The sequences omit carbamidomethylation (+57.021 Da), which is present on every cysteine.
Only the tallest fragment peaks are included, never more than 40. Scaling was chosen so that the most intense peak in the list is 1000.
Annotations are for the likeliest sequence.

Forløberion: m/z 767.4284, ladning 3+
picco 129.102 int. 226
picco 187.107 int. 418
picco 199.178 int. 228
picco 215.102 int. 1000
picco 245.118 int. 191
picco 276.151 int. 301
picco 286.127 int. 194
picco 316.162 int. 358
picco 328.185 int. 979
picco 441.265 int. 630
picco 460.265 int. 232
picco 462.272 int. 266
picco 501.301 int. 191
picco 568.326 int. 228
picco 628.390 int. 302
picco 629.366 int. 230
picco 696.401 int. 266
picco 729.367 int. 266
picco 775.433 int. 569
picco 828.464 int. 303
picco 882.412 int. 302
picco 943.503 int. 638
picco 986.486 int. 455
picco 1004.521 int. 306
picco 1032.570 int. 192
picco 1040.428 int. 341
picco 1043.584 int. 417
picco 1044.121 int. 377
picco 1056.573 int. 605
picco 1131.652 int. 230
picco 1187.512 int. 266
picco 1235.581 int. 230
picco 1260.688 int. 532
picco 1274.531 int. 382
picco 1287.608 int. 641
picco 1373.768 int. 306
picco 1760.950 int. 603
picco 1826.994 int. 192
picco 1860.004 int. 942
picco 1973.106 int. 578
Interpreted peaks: 276.151: y2+; 775.433: y7+; 1032.570: y9+; 1131.652: y10+; 1260.688: y11+; 1373.768: y12+; 1760.950: y16+; 1860.004: y17+; 1973.106: y18+; 1043.584: y19++; 215.102: b2+; 328.185: b3+; 441.265: b4+; 187.107: a2+; 316.162: int. PFA
Peptide: DVIIVDSGKIEVEKPFAIAKE, probability 0.99
Formula: C105H174N24O33
Precursor mass error: -1.8 ppm
Backbone bonds with an ion: 10 of 20
Measured neutral mass: 2299.263 Da
Residues the ladder does not order: D1-V2, D6-K9, E13-K14, P15-A19, K20-E21

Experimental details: Protein digestion was performed with trypsin.